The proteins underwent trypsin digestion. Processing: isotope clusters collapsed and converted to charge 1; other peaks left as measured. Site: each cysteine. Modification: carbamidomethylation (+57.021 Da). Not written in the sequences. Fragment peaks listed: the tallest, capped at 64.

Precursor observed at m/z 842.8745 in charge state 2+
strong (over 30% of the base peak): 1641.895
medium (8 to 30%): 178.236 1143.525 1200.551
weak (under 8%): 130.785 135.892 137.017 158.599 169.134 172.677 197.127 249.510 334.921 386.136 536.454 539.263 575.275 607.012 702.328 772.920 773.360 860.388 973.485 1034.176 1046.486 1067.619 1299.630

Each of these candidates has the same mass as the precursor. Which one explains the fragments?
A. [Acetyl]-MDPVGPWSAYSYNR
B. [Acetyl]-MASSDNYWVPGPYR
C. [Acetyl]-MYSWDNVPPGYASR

Candidate A.

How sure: 99%
Peak identities: 386.136 b3; 539.263 y4; 702.328 y5; 773.360 y6; 860.388 y7; 1046.486 y8; 1143.525 y9; 1200.551 y10; 1299.630 y11